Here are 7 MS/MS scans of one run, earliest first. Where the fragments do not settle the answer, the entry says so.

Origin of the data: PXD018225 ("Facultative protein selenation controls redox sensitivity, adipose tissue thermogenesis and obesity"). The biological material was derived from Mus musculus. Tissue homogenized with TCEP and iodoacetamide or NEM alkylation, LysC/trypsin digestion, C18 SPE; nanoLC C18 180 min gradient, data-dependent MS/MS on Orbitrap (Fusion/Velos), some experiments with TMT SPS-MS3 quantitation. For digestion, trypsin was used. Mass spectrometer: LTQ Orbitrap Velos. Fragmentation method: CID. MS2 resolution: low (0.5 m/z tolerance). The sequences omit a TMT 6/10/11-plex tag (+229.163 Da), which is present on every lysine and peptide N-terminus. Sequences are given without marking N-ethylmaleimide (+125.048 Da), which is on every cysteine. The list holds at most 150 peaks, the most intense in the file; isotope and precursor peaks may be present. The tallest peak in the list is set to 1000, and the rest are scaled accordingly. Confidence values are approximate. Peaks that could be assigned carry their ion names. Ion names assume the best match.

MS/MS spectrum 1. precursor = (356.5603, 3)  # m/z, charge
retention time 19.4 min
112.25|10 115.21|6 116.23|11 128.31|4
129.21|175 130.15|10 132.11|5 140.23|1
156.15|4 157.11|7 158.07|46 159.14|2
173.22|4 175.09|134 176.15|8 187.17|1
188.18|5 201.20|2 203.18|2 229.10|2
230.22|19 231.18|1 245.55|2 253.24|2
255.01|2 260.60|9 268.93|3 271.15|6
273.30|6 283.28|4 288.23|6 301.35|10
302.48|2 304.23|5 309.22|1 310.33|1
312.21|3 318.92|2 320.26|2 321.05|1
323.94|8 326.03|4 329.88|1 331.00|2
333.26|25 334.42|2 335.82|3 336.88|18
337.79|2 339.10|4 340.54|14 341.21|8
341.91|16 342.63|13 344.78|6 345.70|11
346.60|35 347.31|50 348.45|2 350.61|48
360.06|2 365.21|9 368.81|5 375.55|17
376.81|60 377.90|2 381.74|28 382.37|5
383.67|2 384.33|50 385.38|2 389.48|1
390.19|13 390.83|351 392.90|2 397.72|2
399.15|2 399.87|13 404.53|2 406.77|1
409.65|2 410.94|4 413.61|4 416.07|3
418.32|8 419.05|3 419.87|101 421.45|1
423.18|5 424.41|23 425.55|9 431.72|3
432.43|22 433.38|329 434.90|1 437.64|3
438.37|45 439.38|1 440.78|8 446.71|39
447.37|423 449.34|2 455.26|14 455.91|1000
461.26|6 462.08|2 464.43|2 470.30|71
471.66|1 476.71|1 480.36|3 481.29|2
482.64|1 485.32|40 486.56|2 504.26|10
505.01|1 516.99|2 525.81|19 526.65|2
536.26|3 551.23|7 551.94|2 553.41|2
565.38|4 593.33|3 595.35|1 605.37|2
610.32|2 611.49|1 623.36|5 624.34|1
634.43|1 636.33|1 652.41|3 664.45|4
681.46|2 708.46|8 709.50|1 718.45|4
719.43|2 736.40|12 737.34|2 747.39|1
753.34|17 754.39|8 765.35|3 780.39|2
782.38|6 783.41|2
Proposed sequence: unidentified

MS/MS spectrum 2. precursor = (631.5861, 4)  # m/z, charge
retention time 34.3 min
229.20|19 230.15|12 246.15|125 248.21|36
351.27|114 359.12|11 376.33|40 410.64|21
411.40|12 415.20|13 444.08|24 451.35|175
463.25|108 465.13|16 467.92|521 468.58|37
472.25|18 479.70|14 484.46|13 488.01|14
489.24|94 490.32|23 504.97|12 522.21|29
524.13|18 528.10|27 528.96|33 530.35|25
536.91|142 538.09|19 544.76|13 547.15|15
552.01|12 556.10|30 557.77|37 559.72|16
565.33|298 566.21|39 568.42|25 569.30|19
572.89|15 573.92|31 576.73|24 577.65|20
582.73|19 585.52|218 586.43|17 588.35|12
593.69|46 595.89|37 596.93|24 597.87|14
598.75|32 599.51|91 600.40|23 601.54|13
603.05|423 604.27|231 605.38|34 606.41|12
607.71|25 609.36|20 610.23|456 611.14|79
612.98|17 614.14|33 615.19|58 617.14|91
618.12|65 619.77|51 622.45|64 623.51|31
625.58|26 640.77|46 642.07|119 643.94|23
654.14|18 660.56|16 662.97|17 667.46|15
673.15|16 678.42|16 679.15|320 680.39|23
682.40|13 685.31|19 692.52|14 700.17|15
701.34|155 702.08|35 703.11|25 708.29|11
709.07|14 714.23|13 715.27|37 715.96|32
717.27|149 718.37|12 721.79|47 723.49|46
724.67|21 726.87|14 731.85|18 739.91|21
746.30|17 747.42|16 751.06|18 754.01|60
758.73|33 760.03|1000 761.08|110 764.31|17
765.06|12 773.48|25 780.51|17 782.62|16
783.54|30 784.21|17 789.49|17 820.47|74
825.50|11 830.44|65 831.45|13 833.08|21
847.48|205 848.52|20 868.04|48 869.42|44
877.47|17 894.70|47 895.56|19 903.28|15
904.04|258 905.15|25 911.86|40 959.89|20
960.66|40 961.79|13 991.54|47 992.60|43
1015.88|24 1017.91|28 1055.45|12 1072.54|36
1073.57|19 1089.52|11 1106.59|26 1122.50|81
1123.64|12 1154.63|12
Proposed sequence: not identified

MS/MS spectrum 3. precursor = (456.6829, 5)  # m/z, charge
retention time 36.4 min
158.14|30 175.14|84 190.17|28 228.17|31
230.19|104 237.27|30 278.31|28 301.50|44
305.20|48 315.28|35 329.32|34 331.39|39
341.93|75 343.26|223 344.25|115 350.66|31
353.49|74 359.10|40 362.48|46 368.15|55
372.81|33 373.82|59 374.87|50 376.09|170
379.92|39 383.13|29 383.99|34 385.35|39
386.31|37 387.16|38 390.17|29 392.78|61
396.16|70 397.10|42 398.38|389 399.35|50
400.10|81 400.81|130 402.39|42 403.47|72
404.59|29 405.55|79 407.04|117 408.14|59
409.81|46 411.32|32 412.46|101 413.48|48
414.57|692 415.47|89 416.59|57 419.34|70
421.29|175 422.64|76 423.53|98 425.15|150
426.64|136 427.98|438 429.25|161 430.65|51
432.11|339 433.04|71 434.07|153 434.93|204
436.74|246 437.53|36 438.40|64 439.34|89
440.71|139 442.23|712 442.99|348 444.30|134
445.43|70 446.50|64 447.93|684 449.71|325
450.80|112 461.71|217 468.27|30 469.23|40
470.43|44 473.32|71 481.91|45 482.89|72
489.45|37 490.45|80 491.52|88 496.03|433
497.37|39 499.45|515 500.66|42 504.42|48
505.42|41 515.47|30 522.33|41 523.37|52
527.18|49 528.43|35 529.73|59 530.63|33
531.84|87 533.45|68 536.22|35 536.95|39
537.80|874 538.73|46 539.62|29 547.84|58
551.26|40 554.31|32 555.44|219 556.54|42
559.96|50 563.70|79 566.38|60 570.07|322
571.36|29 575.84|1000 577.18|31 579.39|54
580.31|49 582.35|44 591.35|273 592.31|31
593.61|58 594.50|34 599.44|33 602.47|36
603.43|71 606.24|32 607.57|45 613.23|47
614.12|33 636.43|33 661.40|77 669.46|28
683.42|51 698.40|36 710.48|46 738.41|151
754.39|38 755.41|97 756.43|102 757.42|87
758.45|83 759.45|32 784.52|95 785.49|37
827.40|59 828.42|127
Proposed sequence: unidentified

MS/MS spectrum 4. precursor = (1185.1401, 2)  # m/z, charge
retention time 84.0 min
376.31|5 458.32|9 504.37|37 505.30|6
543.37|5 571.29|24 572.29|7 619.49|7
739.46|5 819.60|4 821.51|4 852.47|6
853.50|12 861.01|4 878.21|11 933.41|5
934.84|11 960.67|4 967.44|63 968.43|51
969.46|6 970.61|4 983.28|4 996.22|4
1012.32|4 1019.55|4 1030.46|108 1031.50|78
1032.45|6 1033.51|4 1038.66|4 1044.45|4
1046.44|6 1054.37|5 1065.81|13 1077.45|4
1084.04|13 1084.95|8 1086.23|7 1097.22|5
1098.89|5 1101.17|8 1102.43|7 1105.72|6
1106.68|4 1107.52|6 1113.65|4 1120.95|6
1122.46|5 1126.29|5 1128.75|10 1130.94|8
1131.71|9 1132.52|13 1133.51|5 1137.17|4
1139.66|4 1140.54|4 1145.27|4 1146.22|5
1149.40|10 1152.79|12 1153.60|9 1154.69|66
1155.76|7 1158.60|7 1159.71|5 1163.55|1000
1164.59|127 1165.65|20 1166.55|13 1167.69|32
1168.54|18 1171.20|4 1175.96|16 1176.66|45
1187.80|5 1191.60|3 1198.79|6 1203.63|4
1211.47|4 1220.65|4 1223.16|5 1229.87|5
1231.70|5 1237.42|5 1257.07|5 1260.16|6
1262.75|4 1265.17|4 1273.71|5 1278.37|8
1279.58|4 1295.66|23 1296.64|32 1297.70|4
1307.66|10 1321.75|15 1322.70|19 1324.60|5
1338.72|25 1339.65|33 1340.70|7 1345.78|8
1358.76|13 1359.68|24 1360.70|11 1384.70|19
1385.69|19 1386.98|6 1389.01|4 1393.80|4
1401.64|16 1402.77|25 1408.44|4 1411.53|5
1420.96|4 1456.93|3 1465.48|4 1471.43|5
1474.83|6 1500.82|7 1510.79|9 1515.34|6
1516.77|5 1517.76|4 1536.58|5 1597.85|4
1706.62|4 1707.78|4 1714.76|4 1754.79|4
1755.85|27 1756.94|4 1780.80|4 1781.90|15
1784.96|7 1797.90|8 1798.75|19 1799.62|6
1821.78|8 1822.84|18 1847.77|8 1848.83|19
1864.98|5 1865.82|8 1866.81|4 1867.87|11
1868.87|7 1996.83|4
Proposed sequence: unassigned

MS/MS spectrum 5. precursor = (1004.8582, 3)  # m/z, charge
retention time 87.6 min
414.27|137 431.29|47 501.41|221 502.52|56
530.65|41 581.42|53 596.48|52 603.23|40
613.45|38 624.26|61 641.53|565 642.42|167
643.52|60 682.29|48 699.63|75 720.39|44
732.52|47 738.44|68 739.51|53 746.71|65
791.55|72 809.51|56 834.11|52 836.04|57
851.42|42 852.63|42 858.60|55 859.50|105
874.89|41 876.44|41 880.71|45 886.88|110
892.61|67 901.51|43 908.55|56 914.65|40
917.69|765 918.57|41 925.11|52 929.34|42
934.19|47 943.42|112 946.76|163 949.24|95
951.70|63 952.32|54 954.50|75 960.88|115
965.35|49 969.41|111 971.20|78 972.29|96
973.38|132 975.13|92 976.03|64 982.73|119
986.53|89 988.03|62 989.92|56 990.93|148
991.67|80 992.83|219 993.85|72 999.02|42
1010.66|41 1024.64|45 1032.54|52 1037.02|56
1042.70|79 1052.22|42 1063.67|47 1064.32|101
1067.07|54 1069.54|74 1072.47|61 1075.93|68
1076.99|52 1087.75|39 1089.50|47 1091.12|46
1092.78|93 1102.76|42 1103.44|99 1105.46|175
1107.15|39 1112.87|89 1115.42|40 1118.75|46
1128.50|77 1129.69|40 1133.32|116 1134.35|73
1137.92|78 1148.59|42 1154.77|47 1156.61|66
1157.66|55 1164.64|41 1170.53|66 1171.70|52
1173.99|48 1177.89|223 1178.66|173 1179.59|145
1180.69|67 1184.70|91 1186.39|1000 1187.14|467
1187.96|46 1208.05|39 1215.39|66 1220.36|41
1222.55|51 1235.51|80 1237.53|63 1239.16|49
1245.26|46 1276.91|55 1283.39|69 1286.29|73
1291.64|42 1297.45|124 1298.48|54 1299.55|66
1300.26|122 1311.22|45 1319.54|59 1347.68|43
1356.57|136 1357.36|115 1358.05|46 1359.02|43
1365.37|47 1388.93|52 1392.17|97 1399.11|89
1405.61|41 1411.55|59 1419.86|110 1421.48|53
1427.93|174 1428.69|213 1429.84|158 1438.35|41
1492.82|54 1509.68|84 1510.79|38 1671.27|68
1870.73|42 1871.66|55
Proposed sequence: unknown

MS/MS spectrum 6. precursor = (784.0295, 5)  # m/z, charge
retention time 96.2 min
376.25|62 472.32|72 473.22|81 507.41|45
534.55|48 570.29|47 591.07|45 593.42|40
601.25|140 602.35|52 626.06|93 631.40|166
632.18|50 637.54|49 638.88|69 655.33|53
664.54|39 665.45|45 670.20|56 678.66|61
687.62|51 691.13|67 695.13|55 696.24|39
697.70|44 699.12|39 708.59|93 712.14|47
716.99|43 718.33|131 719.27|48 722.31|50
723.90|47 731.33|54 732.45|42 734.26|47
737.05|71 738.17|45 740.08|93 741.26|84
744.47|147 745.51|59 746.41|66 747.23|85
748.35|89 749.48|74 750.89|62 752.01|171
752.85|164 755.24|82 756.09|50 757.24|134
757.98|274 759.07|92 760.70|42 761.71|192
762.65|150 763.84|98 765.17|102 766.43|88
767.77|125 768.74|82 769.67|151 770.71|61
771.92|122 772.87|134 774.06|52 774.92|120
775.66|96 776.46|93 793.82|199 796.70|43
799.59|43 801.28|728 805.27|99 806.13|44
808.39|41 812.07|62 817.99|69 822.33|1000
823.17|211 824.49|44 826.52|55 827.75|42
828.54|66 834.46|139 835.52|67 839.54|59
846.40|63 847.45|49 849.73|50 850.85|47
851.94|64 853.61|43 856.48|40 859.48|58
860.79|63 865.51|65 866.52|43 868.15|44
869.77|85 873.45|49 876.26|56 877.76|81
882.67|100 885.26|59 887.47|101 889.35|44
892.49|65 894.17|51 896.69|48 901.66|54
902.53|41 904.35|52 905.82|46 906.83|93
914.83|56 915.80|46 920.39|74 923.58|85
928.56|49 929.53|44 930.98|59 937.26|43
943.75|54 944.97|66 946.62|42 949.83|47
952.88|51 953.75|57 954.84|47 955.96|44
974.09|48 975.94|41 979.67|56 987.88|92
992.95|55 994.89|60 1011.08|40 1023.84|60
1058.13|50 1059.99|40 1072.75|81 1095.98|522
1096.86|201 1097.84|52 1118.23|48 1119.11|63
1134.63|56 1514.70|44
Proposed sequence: unknown

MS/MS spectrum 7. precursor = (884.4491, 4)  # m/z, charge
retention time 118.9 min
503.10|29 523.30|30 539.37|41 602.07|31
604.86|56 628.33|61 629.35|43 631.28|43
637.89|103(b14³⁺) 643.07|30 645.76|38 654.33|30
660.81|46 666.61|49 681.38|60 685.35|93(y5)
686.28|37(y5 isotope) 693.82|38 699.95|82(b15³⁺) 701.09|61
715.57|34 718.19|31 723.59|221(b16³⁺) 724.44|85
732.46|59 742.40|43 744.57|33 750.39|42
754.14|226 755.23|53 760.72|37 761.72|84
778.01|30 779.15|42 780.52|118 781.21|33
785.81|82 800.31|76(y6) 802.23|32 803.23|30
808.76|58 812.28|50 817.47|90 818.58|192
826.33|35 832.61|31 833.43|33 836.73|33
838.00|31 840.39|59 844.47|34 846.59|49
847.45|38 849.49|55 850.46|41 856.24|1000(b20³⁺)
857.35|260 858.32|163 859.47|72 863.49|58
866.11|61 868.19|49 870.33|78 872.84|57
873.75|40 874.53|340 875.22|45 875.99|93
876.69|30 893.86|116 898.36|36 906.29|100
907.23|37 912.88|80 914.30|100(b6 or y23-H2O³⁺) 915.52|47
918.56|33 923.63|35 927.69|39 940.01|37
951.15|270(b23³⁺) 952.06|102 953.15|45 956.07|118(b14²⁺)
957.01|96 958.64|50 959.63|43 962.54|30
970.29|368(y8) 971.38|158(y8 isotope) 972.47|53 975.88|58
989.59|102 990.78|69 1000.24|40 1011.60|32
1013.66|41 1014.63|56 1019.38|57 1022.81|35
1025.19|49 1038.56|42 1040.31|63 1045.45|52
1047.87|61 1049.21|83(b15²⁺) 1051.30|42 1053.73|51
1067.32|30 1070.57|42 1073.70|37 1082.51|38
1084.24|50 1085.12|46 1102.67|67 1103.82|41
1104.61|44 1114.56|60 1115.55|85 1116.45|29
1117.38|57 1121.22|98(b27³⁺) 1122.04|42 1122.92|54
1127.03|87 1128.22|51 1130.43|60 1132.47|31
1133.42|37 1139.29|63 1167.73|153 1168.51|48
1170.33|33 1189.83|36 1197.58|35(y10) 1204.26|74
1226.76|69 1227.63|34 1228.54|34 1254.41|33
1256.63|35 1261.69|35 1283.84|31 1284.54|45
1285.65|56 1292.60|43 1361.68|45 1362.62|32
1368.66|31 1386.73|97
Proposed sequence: LLHSPHQNVCEQAVWALGNIIGDGPQCR, probability 0.90